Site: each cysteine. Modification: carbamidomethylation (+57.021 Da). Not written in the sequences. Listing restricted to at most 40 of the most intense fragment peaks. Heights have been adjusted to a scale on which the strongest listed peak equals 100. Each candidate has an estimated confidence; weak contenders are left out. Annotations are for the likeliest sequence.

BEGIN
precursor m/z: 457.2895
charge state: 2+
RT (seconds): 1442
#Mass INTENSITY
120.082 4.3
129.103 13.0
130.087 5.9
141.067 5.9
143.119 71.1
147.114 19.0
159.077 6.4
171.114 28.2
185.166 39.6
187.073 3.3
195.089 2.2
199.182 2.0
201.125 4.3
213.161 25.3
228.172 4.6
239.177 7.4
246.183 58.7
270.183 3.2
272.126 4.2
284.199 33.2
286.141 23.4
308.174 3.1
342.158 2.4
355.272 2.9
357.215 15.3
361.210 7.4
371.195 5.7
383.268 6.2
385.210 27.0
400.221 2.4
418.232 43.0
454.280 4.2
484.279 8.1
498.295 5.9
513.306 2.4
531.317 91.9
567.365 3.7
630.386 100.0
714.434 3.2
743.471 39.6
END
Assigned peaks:
129.103,y1-18
130.087,y1-17
143.119,a2
147.114,y1
171.114,b2
185.166,int. IV-28
213.161,int. IV
228.172,y2-18
246.183,y2
270.183,int. VIG
272.126,int. GDV
284.199,b3
286.141,int. IGD
355.272,a4
361.210,y3
383.268,b4
385.210,int. VIGD
400.221,y4-18
418.232,y4
513.306,y5-18
531.317,y5
630.386,y6
743.471,y7
Hits: {"GLIVIGDVK": "almost certain"}
Modified residues: none | Formula: C42H76N10O12 | Theoretical neutral mass: 912.5644 Da | Precursor mass error: +0.0 ppm | Intensity explained: 88% | Bonds covered: 7 of 8 | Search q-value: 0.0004 | Residues whose order the peaks leave open: G1-L2

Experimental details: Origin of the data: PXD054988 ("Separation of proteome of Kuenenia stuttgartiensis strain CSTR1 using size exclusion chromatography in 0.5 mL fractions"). Source organism: Candidatus Kuenenia stuttgartensis. Sample details: run type: fraction series; strain: CSTR1; material: cell extract; extract: size exclusion fraction F18 (0.5 mL); fraction: F18. Digestion was done with trypsin. Spectra from Orbitrap Fusion, fragmentation method HCD.